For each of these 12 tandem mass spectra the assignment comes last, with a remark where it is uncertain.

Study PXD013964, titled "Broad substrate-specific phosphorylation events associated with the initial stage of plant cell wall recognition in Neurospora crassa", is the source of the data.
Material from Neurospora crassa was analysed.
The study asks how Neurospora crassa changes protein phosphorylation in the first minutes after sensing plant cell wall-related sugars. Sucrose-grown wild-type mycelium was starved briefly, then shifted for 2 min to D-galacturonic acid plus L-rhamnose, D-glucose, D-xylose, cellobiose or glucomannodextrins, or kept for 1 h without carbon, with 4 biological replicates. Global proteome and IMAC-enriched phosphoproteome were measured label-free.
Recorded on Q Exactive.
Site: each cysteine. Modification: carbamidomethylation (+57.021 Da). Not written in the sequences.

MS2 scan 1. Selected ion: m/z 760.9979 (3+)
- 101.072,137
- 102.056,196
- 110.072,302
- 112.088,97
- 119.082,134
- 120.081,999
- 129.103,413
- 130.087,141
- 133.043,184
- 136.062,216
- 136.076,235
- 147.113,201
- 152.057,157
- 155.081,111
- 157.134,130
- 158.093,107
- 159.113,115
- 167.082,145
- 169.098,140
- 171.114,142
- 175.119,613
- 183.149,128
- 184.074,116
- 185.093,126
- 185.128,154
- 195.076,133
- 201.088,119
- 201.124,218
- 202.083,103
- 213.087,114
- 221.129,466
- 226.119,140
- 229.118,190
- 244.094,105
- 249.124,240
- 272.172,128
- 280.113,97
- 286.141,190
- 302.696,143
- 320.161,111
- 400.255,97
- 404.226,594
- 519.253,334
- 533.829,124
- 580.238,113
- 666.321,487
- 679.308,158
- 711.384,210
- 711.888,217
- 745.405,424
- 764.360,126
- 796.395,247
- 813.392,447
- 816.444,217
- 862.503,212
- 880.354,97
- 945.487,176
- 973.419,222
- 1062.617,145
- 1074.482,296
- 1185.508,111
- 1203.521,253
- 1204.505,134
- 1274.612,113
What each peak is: no assignments
Best candidate: no peptide assigned
Neutral mass: 2279.972 Da

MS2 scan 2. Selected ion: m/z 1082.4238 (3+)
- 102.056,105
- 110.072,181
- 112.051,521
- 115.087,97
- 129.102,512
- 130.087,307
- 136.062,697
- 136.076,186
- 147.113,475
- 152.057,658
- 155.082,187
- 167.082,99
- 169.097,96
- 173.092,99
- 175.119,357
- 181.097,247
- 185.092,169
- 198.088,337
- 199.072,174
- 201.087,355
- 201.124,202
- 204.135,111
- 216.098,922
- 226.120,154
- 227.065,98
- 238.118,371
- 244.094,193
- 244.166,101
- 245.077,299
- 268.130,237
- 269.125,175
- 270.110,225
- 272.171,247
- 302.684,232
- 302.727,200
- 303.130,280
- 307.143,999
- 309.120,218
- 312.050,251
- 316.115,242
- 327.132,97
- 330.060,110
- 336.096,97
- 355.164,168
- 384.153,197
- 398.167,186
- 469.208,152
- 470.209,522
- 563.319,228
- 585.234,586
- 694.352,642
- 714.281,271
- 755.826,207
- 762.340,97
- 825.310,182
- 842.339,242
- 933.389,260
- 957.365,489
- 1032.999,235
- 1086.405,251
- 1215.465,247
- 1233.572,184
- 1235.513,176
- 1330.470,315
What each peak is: no assignments
Best candidate: unidentified
Neutral mass: 3244.250 Da

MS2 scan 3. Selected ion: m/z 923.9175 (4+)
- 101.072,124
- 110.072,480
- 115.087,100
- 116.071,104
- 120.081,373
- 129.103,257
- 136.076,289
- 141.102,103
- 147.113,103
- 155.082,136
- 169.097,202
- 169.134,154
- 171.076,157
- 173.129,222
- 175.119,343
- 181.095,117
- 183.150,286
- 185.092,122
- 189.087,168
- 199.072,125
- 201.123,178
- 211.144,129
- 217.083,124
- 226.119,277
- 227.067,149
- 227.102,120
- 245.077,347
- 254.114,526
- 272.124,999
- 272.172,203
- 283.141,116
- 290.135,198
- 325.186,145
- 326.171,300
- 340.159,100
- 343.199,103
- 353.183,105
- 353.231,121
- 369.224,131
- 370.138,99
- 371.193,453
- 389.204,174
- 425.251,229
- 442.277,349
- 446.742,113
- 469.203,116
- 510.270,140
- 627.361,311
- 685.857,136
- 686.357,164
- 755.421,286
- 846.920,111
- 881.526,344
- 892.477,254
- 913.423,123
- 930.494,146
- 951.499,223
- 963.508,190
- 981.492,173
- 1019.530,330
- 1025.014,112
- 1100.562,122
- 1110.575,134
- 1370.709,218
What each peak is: no assignments
Best candidate: no peptide assigned
Neutral mass: 3691.641 Da

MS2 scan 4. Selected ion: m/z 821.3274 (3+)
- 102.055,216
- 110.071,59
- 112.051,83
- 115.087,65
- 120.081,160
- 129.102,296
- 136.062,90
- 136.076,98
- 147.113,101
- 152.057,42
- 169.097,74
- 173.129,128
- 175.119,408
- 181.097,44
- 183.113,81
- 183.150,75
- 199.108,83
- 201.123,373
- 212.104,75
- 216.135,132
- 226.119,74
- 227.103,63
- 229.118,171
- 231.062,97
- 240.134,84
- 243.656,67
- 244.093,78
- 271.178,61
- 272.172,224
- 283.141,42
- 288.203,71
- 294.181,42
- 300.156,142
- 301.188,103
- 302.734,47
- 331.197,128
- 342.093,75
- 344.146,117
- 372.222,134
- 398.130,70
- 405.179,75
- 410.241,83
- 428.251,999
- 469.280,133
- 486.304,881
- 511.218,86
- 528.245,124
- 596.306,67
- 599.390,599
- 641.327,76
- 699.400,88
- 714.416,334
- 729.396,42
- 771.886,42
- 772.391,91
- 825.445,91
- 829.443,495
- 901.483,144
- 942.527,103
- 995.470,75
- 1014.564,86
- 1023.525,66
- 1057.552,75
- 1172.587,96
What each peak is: no assignments
Best candidate: no confident match
Neutral mass: 2460.960 Da

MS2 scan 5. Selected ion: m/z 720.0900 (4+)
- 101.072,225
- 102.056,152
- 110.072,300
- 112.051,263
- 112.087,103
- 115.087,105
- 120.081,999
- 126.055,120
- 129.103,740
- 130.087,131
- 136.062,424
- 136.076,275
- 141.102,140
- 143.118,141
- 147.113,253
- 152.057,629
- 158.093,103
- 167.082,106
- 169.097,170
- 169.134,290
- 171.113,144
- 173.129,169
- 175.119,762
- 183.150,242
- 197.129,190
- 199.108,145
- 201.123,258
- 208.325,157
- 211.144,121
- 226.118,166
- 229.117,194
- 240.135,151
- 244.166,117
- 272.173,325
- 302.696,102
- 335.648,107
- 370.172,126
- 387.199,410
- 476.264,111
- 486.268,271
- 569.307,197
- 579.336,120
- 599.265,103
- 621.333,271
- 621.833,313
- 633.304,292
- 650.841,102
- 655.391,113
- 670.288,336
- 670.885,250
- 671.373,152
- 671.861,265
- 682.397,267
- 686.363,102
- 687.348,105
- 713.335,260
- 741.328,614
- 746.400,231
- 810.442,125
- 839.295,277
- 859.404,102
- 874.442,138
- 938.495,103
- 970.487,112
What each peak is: no assignments
Best candidate: unknown
Neutral mass: 2876.331 Da

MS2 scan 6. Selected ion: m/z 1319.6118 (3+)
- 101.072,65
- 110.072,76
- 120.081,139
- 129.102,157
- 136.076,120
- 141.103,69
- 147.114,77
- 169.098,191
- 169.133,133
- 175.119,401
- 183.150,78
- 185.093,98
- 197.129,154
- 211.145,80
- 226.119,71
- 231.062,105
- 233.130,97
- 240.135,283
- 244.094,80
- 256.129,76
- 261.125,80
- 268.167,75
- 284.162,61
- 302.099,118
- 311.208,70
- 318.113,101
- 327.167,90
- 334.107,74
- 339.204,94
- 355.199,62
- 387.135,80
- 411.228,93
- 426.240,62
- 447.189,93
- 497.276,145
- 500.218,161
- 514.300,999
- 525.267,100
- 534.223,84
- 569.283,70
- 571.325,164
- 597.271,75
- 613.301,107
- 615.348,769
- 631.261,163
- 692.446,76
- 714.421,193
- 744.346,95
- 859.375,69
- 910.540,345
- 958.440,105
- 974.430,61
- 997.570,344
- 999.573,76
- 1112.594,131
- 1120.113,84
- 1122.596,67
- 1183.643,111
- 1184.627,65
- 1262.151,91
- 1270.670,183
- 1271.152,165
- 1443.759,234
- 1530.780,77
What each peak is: no assignments
Best candidate: unknown
Neutral mass: 3955.814 Da

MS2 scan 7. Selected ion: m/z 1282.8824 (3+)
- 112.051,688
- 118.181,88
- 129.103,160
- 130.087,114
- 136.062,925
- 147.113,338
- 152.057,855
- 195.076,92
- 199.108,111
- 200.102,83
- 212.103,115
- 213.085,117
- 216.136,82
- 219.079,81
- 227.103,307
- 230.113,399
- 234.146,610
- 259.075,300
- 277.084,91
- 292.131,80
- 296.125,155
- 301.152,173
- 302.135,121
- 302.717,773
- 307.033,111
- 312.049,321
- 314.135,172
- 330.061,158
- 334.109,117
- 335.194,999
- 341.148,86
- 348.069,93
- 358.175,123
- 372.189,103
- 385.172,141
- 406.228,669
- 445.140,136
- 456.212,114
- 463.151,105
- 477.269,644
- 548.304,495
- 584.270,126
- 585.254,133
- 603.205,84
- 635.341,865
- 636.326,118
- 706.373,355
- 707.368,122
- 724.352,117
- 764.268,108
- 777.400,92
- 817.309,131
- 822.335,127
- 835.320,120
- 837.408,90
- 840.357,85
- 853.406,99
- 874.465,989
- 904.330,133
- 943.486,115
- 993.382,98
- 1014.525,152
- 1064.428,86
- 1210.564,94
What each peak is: no assignments
Best candidate: no peptide assigned
Neutral mass: 3845.625 Da

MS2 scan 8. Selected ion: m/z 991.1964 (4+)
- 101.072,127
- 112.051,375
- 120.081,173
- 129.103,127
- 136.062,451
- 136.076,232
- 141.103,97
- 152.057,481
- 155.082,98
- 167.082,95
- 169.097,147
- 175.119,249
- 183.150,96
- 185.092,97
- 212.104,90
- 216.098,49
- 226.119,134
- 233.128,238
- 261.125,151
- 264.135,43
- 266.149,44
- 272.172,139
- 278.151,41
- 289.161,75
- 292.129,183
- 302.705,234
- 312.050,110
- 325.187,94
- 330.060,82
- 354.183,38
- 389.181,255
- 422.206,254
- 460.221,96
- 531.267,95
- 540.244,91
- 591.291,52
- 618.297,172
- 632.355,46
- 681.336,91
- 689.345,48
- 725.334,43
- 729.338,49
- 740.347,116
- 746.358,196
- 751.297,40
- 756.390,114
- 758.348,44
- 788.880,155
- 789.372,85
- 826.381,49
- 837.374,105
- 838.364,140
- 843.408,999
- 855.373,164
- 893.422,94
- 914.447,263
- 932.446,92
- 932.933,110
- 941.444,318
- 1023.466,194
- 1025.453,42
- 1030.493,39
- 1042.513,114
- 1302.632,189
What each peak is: no assignments
Best candidate: unknown
Neutral mass: 3960.756 Da

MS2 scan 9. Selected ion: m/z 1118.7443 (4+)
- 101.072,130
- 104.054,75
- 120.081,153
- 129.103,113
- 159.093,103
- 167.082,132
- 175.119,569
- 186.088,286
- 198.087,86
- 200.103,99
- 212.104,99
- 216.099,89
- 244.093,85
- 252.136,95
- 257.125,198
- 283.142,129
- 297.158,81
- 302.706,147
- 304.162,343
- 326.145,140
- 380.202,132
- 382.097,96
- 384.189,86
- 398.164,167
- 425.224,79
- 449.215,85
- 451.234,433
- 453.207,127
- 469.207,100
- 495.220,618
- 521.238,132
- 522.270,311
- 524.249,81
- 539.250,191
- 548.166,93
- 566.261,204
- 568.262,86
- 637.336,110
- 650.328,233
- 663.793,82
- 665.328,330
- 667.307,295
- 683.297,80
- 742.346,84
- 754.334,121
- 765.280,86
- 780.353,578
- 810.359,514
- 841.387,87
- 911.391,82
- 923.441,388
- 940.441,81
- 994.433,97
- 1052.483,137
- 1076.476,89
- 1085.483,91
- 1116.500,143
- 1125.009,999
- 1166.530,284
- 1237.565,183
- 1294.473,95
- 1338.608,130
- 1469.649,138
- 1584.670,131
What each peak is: no assignments
Best candidate: no confident match
Neutral mass: 4470.948 Da

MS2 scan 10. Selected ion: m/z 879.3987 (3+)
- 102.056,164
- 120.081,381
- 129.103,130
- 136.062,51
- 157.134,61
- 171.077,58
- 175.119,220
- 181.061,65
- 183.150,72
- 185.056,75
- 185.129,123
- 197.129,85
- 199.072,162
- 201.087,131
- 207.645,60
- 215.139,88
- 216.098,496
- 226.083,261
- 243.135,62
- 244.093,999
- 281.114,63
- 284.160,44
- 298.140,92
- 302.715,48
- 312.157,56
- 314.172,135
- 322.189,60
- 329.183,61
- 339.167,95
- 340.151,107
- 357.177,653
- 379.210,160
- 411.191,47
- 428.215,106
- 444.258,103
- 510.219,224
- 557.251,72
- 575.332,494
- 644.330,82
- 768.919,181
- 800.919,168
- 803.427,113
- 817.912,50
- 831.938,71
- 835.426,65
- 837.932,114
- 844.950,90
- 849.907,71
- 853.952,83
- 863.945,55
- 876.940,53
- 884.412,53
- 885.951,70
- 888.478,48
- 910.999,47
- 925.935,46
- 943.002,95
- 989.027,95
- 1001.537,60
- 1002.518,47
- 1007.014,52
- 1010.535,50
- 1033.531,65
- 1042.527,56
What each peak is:
* 175.119 = y1 +R
* 322.189 = y2 +F
* 379.210 = y3 +G
* 575.332 = y5 +PV
* 849.907 = y15²⁺
* 244.093 = b2 +NE
* 357.177 = b3 +L
* 428.215 = b4 +A
* 800.919 = y15-H3PO4²⁺
* 817.912 = y15-CH4SO²⁺
* 884.412 = y16-H3PO4²⁺
* 226.083 = b2-H2O
* 339.167 = b3-H2O
* 340.151 = b3-NH3
* 411.191 = b4-NH3
* 216.098 = a2
* 329.183 = a3
* 157.134 = int. LA-CO
* 185.129 = int. LA
* 197.129 = int. PV
* 201.087 = int. AE
* 215.139 = int. LT
* 243.135 = int. EL
* 314.172 = int. ELA
* 102.056 = imm. E
* 120.081 = imm. F
Best candidate: NELAELTS[Phospho]PTLTRPGSM[Oxidation]S[Phospho]PVGFR, probability 80%; alternatively NELAELTS[Phospho]PTLTRPGS[Phospho]M[Oxidation]SPVGFR, probability 10%
Neutral mass: 2635.174 Da

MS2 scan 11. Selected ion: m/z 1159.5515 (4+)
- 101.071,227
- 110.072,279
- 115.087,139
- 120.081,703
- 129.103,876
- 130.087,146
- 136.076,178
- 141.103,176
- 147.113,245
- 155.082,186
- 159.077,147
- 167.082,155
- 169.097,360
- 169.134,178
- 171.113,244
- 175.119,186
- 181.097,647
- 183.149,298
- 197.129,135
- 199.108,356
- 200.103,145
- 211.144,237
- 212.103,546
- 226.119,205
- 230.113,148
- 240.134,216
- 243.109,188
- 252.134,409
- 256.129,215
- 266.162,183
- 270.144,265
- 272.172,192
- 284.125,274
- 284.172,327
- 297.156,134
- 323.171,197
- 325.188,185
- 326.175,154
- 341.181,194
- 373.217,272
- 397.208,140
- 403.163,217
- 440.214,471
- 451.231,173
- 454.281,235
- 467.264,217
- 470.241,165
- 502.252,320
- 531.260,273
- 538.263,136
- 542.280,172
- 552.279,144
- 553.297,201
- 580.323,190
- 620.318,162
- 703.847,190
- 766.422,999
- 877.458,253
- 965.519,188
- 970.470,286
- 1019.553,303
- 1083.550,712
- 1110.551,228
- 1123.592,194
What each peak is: no assignments
Best candidate: none found
Neutral mass: 4634.177 Da

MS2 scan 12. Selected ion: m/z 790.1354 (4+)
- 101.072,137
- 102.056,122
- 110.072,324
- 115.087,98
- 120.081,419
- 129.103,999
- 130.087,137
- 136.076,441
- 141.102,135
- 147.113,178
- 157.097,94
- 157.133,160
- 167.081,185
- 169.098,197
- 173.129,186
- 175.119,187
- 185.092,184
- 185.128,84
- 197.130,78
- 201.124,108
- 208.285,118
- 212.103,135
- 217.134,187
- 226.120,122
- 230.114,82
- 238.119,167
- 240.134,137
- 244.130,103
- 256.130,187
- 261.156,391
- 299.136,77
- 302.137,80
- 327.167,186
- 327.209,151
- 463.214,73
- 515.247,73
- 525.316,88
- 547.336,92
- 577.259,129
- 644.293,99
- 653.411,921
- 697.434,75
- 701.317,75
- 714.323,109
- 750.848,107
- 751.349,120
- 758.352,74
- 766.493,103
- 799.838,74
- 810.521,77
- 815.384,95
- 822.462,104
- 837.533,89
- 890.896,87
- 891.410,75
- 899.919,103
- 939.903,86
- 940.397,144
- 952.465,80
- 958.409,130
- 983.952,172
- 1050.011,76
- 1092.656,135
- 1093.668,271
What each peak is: no assignments
Best candidate: unassigned
Neutral mass: 3156.512 Da